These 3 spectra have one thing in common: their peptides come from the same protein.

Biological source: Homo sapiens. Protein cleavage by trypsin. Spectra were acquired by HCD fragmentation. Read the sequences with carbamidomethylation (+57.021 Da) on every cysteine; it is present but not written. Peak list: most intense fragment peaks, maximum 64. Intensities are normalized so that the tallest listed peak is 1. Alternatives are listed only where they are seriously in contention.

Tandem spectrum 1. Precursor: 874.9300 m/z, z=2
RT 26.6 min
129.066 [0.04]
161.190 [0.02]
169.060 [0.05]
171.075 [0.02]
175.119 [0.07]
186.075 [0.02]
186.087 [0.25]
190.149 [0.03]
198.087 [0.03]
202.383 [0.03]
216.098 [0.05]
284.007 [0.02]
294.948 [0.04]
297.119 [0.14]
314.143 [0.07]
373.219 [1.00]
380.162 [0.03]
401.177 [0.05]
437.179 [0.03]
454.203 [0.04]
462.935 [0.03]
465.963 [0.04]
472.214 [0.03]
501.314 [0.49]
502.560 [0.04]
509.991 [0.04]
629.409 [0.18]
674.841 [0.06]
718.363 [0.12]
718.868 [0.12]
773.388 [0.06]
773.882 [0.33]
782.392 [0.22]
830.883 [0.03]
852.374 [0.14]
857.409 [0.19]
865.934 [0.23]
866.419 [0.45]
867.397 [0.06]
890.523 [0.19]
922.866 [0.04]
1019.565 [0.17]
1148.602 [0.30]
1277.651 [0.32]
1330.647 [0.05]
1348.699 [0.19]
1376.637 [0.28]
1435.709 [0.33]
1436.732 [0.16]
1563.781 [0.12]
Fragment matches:
175.119 y1 +R
373.219 y3 +PT
501.314 y4 +K
629.409 y5 +K
890.523 y7 +NF
1019.565 y8 +E
1148.602 y9 +E
1277.651 y10 +E
1348.699 y11 +A
674.841 y11^2
1435.709 y12 +S
718.363 y12^2
1563.781 y13 +Q
782.392 y13^2
186.087 b2 +GQ
314.143 b3 +Q
401.177 b4 +S
472.214 b5 +A
1376.637 b12
773.388 y13-18^2
773.882 y13-17^2
169.060 b2-17
297.119 b3-17
454.203 b5-18
865.934 precursor-18^2
866.419 precursor-17^2
198.087 int QS-18
216.098 int QS
718.868 y12^2+i
Top hit: GQQSAEEENFKKPTR - 0.99

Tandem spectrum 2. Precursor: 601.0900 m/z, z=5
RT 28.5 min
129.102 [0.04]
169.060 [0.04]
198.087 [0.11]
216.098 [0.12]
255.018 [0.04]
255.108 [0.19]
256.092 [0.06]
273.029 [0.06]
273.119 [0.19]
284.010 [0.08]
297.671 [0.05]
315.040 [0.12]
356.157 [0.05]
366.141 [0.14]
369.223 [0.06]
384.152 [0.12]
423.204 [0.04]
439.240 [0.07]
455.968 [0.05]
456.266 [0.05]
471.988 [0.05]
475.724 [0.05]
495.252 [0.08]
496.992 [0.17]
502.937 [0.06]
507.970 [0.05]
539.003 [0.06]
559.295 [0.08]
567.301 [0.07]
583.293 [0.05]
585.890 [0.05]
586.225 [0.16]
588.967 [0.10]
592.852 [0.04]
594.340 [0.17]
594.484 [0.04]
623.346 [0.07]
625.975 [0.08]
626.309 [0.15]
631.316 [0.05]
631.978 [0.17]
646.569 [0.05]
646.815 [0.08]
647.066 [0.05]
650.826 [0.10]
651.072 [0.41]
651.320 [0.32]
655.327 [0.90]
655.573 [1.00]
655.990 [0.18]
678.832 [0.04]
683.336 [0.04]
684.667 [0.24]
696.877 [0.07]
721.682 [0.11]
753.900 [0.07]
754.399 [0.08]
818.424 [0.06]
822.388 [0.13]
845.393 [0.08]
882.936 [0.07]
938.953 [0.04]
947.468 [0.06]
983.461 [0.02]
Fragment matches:
495.252 y8^2
559.295 y9^2 +K
623.346 y10^2 +K
696.877 y11^2 +F
753.900 y12^2 +N
502.937 y12^3
818.424 y13^2 +E
882.936 y14^2 +E
588.967 y14^3
947.468 y15^2 +E
631.978 y15^3
684.667 y17^3 +SA
169.060 b2 +[Gln->pyro-Glu]-QG
256.092 b3 +S
384.152 b4 +Q
822.388 b8
475.724 b9^2 +Q
938.953 y15-17^2
366.141 b4-18
356.157 a4
255.108 int GSQ-18
273.119 int GSQ
439.240 int QPRG
567.301 int PRGQQ
754.399 y12^2+i
Top hit: [Gln->pyro-Glu]-QGSQPRGQQSAEEENFKKPTRSNMQR - 0.99

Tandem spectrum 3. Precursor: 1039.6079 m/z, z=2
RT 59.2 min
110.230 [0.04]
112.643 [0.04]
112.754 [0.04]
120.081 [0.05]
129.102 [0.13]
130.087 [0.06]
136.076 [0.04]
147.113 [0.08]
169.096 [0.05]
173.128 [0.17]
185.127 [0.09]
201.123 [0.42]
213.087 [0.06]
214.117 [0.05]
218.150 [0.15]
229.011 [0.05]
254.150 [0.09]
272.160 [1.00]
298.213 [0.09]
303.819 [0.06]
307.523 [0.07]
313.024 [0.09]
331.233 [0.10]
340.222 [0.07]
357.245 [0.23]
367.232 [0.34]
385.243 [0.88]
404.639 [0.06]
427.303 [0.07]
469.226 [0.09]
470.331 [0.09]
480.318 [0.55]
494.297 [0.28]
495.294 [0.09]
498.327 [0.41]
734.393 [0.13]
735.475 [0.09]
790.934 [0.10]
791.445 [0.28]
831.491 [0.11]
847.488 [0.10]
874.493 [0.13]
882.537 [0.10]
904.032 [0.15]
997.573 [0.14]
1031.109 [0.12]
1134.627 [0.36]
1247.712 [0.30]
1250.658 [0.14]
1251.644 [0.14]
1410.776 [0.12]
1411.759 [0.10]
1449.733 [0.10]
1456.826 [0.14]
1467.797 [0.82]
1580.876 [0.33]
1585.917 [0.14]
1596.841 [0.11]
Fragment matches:
147.113 y1 +K
218.150 y2 +A
331.233 y3 +L
494.297 y4 +Y
735.475 y6 +LK
882.537 y7 +F
997.573 y8 +D
1134.627 y9 +H
1247.712 y10 +L
1410.776 y11 +Y
1467.797 y12 +G
734.393 y12^2
1580.876 y13 +L
790.934 y13^2
847.488 y14^2 +L
904.032 y15^2 +L
201.123 b2 +SL
272.160 b3 +A
385.243 b4 +L
498.327 b5 +L
831.491 b8 +LGY
1456.826 b13
874.493 b15^2 +KY
129.102 y1-18
130.087 y1-17
254.150 b3-18
367.232 b4-18
480.318 b5-18
173.128 a2
470.331 a5
185.127 int LA
298.213 int LAL
120.081 immonium F
136.076 immonium Y
Top hit: SLALLLGYLHDFLKYLAK - 0.99

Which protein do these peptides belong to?
Mortality factor 4-like protein 2 (MORF4L2, Q15014).

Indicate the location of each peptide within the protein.
QGSQPRGQQSAEEENFKKPTRSNMQR (6-31), GQQSAEEENFKKPTR (12-26), SLALLLGYLHDFLKYLAK (248-265).

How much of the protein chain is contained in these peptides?
The covered part amounts to 44 of 288 residues (15%).